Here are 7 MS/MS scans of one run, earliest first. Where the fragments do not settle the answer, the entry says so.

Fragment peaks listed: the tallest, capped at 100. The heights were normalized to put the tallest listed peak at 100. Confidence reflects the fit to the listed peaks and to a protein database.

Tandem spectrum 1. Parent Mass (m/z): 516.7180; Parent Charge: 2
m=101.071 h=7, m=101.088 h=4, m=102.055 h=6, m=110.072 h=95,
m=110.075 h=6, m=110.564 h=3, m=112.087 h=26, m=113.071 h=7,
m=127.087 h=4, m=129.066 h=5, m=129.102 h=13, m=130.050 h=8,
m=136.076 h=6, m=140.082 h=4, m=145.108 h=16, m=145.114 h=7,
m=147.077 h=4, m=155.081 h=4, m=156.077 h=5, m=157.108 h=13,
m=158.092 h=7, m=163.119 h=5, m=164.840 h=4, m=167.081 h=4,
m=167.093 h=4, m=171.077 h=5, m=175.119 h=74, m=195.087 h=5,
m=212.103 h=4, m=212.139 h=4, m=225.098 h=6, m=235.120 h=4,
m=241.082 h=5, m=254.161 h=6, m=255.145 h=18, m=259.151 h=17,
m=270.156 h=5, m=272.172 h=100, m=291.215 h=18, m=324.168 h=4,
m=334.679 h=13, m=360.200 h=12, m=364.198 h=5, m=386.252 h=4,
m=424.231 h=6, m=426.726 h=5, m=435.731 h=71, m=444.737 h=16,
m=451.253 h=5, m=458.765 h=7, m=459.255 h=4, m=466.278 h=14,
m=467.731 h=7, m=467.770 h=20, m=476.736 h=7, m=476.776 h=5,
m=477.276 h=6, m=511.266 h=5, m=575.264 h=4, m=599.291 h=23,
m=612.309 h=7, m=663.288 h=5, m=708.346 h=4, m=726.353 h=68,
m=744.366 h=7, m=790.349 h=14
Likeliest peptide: [+144.1021]-NTSM[+15.9949]S[+79.9663]PR
Confidence: probable
Other candidates: [+144.1021]-NTS[+79.9663]M[+15.9949]SPR - outside chance
Too few site-determining ions to place the modification firmly.
Mods: an iTRAQ 4-plex tag on the N-terminus, oxidation on M4 and phosphorylation on S5
Calculated monoisotopic mass: 1031.4229 Da
Error: -1.4 ppm
Matched intensity: 35%
Backbone bonds with an ion: 4 of 6
Identified fragments, assuming the first: y2 = 272.172 | y1 = 175.119 | Imm-R-NH3 = 112.087 | y2-NH3 = 255.145 | b1 = 259.151 | cleaved tag = 145.108 | y1-H2O = 157.108 | b2 = 360.200 | y1-NH3 = 158.092 | p-H3PO4^2 = 467.731 | y2-H2O = 254.161 | b5-H3PO4 = 663.288 | y5-H3PO4 = 575.264

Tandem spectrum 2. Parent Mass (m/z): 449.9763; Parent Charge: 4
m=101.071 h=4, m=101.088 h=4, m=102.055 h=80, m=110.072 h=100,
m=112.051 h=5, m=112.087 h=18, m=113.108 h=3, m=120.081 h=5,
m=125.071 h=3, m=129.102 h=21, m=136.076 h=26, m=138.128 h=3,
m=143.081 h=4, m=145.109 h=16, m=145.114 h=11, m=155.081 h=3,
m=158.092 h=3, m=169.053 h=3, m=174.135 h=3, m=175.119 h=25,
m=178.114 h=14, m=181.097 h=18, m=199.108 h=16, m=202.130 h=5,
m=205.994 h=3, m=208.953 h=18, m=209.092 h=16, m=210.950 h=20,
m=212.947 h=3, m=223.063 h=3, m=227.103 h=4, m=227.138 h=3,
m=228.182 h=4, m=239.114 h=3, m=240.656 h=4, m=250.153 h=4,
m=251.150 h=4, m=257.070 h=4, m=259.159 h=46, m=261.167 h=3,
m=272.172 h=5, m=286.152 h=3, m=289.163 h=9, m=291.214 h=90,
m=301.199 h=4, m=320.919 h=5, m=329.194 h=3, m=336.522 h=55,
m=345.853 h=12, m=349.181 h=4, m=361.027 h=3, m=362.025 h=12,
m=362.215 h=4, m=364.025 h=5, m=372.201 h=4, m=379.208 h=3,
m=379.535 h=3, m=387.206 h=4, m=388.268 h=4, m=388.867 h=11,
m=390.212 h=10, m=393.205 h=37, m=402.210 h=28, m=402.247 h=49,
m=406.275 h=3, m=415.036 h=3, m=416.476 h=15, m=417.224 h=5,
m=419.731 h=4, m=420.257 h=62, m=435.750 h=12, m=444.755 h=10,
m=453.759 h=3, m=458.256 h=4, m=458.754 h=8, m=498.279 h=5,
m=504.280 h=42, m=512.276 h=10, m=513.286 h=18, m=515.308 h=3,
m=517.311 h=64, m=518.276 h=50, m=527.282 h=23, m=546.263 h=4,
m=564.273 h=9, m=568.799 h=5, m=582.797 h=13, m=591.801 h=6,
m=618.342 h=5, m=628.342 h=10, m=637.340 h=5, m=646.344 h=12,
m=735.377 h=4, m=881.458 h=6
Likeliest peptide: [+144.1021]-GSTSST[+79.9663]RLHEPEK[+144.1021]
Confidence: uncertain
Other candidates: [+144.1021]-GSTS[+79.9663]STRLHEPEK[+144.1021] - outside chance; [+144.1021]-GSTSS[+79.9663]TRLHEPEK[+144.1021] - outside chance
Too few site-determining ions to place the modification firmly.
Identified fragments, assuming the first: Imm-H = 110.072 | y1 = 291.214 | Imm-E = 102.055 | y3 = 517.311 | y2 = 420.257 | y2-H2O = 402.247 | y3^2 = 259.159 | b7-H3PO4^2 = 402.210 | b9-H3PO4^2 = 527.282 | Imm-R-NH3 = 112.087 | EP-CO internal = 199.108 | cleaved tag = 145.109 | EP-H2O internal = 209.092 | y4 = 646.344 | y4-H2O = 628.342 | b3 = 390.212 | b2 = 289.163 | b5 = 564.273 | b8-H3PO4^2 = 458.754 | b10-H3PO4^2 = 591.801 | b1 = 202.130 | b3-H2O = 372.201 | EP internal = 227.103 | LH internal = 251.150 | a3 = 362.215 | b5-H2O = 546.263 | y3-H2O^2 = 250.153 | a1 = 174.135 | a2 = 261.167

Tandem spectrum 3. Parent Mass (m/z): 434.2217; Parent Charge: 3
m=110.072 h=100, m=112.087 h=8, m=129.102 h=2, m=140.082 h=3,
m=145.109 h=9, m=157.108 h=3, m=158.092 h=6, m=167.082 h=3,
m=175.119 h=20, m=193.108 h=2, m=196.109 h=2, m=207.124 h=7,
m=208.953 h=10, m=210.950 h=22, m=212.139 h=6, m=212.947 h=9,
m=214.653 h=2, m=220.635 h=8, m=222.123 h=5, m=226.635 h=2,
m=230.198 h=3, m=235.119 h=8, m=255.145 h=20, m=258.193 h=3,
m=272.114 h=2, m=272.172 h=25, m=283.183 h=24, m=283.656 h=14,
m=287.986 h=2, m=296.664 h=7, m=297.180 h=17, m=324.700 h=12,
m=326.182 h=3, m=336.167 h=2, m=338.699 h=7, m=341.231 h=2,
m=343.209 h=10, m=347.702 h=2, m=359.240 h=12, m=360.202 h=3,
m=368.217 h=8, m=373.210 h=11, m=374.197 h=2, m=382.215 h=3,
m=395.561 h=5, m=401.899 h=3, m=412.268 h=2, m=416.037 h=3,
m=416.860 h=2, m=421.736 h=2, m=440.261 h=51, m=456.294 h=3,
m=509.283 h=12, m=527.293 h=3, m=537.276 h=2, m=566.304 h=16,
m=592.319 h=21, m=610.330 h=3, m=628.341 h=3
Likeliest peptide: [+144.1021]-ITPHT[+79.9663]SPAPR
Confidence: favoured
Other candidates: [+144.1021]-ITPHTS[+79.9663]PAPR - outside chance
Too few site-determining ions to place the modification firmly.
Identified fragments, assuming the first: Imm-H = 110.072 | y4 = 440.261 | y2 = 272.172 | y2-NH3 = 255.145 | y1 = 175.119 | b4^2 = 297.180 | y5-H2O = 509.283 | b2 = 359.240 | y3 = 343.209 | cleaved tag = 145.109 | Imm-R-NH3 = 112.087 | y4^2 = 220.635 | PH internal = 235.119 | b5-H3PO4^2 = 338.699 | PH-CO internal = 207.124 | y1-NH3 = 158.092 | b3 = 456.294 | y3-NH3 = 326.182 | b6-H3PO4^2 = 382.215 | y5 = 527.293 | y1-H2O = 157.108 | a1 = 230.198 | y6-H3PO4 = 610.330 | b1 = 258.193 | y7-H3PO4^2 = 374.197 | TPH internal = 336.167 | b2-H2O = 341.231

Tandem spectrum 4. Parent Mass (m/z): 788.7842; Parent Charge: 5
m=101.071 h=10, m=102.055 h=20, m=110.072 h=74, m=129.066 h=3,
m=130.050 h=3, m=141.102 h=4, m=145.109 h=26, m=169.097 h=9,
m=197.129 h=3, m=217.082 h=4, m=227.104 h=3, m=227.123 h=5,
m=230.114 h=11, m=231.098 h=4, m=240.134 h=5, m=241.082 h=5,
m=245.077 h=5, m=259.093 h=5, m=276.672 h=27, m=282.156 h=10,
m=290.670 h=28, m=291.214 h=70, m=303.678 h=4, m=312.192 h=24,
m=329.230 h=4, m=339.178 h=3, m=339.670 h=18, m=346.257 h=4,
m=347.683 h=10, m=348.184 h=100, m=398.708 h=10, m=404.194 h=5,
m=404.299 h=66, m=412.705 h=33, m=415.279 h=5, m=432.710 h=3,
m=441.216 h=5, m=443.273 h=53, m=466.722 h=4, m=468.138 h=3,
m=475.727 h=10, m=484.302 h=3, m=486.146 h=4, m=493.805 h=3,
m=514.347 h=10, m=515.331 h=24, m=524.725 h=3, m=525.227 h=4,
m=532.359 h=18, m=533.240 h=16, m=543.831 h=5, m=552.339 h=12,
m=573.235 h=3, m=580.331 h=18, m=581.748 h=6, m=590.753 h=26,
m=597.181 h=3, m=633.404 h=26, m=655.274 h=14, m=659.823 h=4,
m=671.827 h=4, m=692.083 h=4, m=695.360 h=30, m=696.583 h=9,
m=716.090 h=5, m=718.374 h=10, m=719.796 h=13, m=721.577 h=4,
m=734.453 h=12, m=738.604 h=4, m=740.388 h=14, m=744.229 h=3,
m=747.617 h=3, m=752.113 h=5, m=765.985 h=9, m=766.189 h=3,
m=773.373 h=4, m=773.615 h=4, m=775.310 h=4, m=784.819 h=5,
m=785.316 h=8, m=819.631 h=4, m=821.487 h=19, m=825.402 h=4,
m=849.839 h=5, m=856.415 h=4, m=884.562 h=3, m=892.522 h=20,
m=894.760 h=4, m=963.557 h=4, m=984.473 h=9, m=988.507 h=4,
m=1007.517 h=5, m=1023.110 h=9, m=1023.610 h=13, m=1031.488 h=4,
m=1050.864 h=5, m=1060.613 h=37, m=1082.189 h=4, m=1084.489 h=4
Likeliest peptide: [+144.1021]-LANHDEGS[+79.9663]DDEEEETPK[+144.1021]K[+144.1021]QNTPAASTTQLK[+144.1021]
Confidence: secure
Other candidates: none
Mods: an iTRAQ 4-plex tag on the N-terminus, phosphorylation on S8, an iTRAQ 4-plex tag on K17, an iTRAQ 4-plex tag on K18 and an iTRAQ 4-plex tag on K30
Calculated monoisotopic mass: 3938.8870 Da
Error: -0.6 ppm
Matched intensity: 76%
Backbone bonds with an ion: 17 of 29
Identified fragments: b5^2 = 348.184 | Imm-H = 110.072 | y1 = 291.214 | y2 = 404.299 | b3 = 443.273 | y9 = 1060.613 | b6^2 = 412.705 | b5 = 695.360 | b4^2 = 290.670 | b10-H3PO4^2 = 590.753 | y4 = 633.404 | cleaved tag = 145.109 | y3-NH3 = 515.331 | y7 = 892.522 | Imm-E = 102.055 | y6 = 821.487 | b5-NH3^2 = 339.670 | y3 = 532.359 | b4 = 580.331 | b9-H3PO4^2 = 533.240 | b11-H3PO4^2 = 655.274 | y15^2 13C = 1023.610 | b12-H3PO4^2 = 719.796 | y5 = 734.453 | a4 = 552.339 | TQ internal = 230.114 | b8-H3PO4^2 = 475.727 | y3-H2O = 514.347 | Imm-Q = 101.071 | b4-NH3^2 = 282.156 | PA internal = 169.097 | y15^2 = 1023.110 | EE internal = 259.093 | b6-NH3^2 = 404.194 | b7^2 = 441.216 | PAA internal = 240.134 | y16^3 = 716.090 | a3 = 415.279 | EE-H2O internal = 241.082 | DE internal = 245.077 | b2 = 329.230 | y8 = 963.557 | DE-CO internal = 217.082 | ET internal = 231.098 | PA-CO internal = 141.102 | PK[+144.1021]K[+144.1021]QN internal = 884.562 | b5-H2O^2 = 339.178

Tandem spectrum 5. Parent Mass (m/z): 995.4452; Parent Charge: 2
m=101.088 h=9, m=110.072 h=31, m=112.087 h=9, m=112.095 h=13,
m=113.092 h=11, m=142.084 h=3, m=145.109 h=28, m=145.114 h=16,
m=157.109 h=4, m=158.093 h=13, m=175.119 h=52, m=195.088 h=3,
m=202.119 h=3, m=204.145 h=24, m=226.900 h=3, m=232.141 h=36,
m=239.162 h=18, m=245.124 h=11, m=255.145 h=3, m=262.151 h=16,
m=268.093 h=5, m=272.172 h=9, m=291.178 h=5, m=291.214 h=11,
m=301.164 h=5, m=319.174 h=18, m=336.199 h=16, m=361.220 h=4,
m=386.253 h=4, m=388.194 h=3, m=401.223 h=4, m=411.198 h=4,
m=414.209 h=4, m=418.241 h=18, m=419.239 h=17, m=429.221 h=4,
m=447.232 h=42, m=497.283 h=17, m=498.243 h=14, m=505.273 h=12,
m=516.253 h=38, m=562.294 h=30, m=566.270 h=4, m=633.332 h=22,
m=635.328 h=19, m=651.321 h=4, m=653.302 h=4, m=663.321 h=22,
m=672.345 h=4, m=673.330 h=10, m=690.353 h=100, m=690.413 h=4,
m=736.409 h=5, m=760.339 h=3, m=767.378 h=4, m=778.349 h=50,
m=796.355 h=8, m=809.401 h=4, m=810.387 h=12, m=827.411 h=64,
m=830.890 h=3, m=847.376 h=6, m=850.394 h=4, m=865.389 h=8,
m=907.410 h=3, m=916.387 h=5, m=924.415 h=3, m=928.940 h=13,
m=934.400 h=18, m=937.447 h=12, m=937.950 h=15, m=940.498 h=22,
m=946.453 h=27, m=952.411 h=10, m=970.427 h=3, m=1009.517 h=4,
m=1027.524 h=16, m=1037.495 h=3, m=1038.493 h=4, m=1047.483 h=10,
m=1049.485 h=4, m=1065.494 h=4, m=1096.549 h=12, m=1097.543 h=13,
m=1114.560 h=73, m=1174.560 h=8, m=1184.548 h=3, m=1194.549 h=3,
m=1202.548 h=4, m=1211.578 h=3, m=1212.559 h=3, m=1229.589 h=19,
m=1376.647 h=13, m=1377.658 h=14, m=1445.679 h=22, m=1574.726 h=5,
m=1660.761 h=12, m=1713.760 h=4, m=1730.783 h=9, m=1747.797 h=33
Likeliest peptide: [+144.1021]-SSQS[+79.9663]FDSSLHGAGSGVSR
Confidence: secure
Other candidates: none
Mods: an iTRAQ 4-plex tag on the N-terminus and phosphorylation on S4
Calculated monoisotopic mass: 1988.8711 Da
Error: +2.4 ppm
Matched intensity: 71%
Backbone bonds with an ion: 17 of 17
Identified fragments: y8 = 690.353 | y12 = 1114.560 | y9 = 827.411 | y1 = 175.119 | b6-H3PO4 = 778.349 | b3 = 447.232 | b4-H3PO4 = 516.253 | b1 = 232.141 | Imm-H = 110.072 | y6 = 562.294 | cleaved tag = 145.109 | p-H3PO4^2 = 946.453 | a1 = 204.145 | y7 = 633.332 | y10 = 940.498 | b5-H3PO4 = 663.321 | y15-H3PO4 = 1445.679 | y13 = 1229.589 | y4 = 418.241 | b2 = 319.174 | a3 = 419.239 | y11 = 1027.524 | y2 = 262.151 | y14 13C = 1377.658 | y14 = 1376.647 | y12-NH3 = 1097.543 | y1-NH3 = 158.093 | y12-H2O = 1096.549 | y9-NH3 = 810.387 | y17-H3PO4 = 1660.761 | y5 = 505.273 | y2-NH3 = 245.124 | b8-H3PO4 = 952.411 | y8-NH3 = 673.330 | Imm-R-NH3 = 112.087 | a2 = 291.178 | b2-H2O = 301.164 | y8-H2O = 672.345 | b3-H2O = 429.221 | y9^2 = 414.209 | y11-H2O = 1009.517 | y3 = 361.220 | b10-H3PO4 = 1202.548 | y9-H2O = 809.401 | b9-H3PO4 = 1065.494 | y1-H2O = 157.109 | y13-NH3 = 1212.559 | y13-H2O = 1211.578 | y17-H3PO4^2 = 830.890 | HG internal = 195.088

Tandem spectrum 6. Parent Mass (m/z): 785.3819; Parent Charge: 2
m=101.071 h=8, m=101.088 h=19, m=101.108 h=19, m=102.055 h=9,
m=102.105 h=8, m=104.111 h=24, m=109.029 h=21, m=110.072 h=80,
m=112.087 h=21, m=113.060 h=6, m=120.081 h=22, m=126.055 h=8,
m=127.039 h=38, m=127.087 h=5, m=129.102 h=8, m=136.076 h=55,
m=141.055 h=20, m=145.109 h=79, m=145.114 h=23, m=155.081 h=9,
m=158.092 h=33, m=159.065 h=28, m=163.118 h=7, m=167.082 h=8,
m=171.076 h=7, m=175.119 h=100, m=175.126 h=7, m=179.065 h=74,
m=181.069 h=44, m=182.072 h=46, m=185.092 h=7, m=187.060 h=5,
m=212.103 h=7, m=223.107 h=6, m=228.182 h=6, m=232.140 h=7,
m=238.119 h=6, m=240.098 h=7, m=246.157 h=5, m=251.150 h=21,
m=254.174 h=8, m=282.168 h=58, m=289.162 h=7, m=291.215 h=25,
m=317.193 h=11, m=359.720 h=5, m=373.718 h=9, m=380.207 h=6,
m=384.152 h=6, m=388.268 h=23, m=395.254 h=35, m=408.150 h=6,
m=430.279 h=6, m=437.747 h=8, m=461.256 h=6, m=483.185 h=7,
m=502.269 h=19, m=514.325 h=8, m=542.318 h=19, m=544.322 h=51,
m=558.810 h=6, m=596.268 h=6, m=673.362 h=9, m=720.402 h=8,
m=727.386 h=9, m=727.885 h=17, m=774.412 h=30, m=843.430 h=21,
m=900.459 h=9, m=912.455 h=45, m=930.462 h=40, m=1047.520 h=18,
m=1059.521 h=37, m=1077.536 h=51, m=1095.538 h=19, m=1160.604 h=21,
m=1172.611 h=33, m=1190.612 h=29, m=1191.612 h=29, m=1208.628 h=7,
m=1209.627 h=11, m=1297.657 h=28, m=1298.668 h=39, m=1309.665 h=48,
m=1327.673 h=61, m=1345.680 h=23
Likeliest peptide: [+144.1021]-HLFSS[+79.9663]TENLAAR
Confidence: probable
Other candidates: none
Mods: an iTRAQ 4-plex tag on the N-terminus and phosphorylation on S5
Calculated monoisotopic mass: 1568.7470 Da
Error: +1.4 ppm
Matched intensity: 43%
Backbone bonds with an ion: 10 of 11
Identified fragments: y1 = 175.119 | Imm-H = 110.072 | cleaved tag = 145.109 | b1 = 282.168 | y5 = 544.322 | y10-H3PO4 = 1077.536 | y9-H3PO4 = 930.462 | b11-H3PO4 13C = 1298.668 | b2 = 395.254 | y1-NH3 = 158.092 | y7 = 774.412 | y11-H3PO4 13C = 1191.612 | y11-H3PO4 = 1190.612 | b11-H3PO4 = 1297.657 | Imm-F = 120.081 | Imm-R-NH3 = 112.087 | y8-H3PO4 = 843.430 | b3 = 542.318 | y3 = 317.193 | y6 = 673.362 | Imm-E = 102.055 | a3 = 514.325 | a1 = 254.174 | y4 = 430.279 | y2 = 246.157

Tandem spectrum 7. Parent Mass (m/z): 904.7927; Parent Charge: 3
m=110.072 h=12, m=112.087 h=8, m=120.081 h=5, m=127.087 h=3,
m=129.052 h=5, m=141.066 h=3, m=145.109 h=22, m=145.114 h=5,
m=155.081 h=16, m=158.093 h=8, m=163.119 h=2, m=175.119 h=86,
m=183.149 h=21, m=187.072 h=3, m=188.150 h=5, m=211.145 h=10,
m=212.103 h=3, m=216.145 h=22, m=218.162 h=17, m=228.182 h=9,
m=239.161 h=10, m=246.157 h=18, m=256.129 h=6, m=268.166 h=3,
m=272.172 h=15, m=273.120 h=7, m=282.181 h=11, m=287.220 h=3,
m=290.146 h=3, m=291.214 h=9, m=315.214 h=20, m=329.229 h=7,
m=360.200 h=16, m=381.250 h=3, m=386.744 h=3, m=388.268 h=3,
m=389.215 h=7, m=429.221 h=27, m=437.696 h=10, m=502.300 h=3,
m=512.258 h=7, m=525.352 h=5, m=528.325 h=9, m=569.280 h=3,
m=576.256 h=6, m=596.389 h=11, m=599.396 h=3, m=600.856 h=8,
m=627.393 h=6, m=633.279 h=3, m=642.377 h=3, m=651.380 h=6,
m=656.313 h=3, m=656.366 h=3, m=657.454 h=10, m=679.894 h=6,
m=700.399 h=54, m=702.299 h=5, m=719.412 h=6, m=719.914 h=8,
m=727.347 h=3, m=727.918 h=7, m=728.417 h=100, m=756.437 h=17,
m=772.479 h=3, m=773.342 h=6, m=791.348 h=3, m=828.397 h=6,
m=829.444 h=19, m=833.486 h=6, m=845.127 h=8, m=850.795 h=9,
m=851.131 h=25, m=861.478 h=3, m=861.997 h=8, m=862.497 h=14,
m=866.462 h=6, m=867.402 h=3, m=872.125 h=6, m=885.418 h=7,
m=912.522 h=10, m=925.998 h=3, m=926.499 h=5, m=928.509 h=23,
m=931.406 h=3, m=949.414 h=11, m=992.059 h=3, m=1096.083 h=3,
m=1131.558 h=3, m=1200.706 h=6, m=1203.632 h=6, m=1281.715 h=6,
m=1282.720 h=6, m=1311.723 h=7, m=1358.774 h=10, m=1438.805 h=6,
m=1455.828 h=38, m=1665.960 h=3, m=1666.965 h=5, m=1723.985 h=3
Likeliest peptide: [+144.1021]-TNS[+79.9663]M[+15.9949]GSATGPLPGTK[+144.1021]VEPTLVDR
Confidence: probable
Other candidates: [+144.1021]-TNSM[+15.9949]GS[+79.9663]ATGPLPGTK[+144.1021]VEPTLVDR - outside chance
Too few site-determining ions to place the modification firmly.
Mods: an iTRAQ 4-plex tag on the N-terminus, phosphorylation on S3, oxidation on M4 and an iTRAQ 4-plex tag on K15
Calculated monoisotopic mass: 2711.3445 Da
Error: +4.3 ppm
Matched intensity: 65%
Backbone bonds with an ion: 16 of 22
Identified fragments, assuming the first: y12^2 = 728.417 | y1 = 175.119 | y6 = 700.399 | y12 = 1455.828 | b3-H3PO4 = 429.221 | y8 = 928.509 | cleaved tag = 145.109 | PL-CO internal = 183.149 | y7 = 829.444 | b1 = 246.157 | a1 = 218.162 | PGTK[+144.1021]VE internal = 756.437 | GP internal = 155.081 | b2 = 360.200 | y15^2 13C = 862.497 | b9-H3PO4 = 949.414 | y11 = 1358.774 | y16^2 = 912.522 | PL internal = 211.145 | PGTK[+144.1021] internal = 528.325 | y12-H2O^2 13C = 719.914 | y1-NH3 = 158.093 | y15^2 = 861.997 | Imm-R-NH3 = 112.087 | y9^2 = 600.856 | y3 = 389.215 | y2-NH3 = 273.120 | b4-H3PO4 = 576.256 | PGTK[+144.1021]V internal = 627.393 | p-H3PO4^3 = 872.125 | y10^2 = 651.380 | y9 = 1200.706 | TGP internal = 256.129 | y14^2 = 833.486 | y11^2 = 679.894 | y12-H2O^2 = 719.412 | y12-NH3 = 1438.805 | GP-CO internal = 127.087 | y4 = 502.300 | y2 = 290.146 | b7-H3PO4 = 791.348 | b5-H3PO4 = 633.279 | y10-H2O^2 = 642.377 | GPL internal = 268.166 | y14 = 1665.960

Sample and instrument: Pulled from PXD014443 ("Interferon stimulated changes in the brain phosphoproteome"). Source organism: Mus musculus. Recorded for this sample: material: primary astrocytes; extract: singly phosphorylated peptides; fraction: 2. Peptides were generated by digestion with trypsin. Recorded on Q Exactive.